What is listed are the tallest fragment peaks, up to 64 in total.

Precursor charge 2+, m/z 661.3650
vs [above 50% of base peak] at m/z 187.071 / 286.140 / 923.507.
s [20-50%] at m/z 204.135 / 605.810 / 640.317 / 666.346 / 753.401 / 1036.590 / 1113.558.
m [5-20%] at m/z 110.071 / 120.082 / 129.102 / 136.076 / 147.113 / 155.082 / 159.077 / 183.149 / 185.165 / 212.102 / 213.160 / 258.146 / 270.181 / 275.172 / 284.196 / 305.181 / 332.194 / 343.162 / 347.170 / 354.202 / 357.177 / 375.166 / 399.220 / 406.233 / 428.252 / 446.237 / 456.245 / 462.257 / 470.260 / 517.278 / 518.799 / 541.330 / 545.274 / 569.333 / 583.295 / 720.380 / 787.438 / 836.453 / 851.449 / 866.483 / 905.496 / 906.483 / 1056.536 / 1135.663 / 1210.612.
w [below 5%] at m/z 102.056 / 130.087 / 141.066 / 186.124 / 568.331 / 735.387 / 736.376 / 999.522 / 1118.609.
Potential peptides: {"GEVLGLLGHNGAGK": "fairly confident"}
Modified residues: none
Precursor error: +0.3 ppm
Share of listed intensity explained: 72%
Measured neutral mass: 1320.715 Da
Interpreted peaks:
ion	m/z
imm(E)	102.056
imm(H)	110.071
y1-H2O	129.102
y1-NH3	130.087
y1	147.113
a2	159.077
VL-CO internal	185.165
y2-H2O	186.124
b2	187.071
y2	204.135
VL internal	213.160
a3	258.146
VLG internal	270.181
y3	275.172
LGL internal	284.196
b3	286.140
y4	332.194
b4	399.220
a5	428.252
y5	446.237
b5	456.245
y10²⁺	462.257
y11²⁺	518.799
y12²⁺	568.331
b6	569.333
y6	583.295
y7	640.317
y8-NH3	736.376
y8	753.401
y9	866.483
y10-NH3	906.483
y10	923.507
y11	1036.590
y12	1135.663

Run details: The origin of the sample is Homo sapiens. enzyme=trypsin. The spectra were recorded with HCD fragmentation.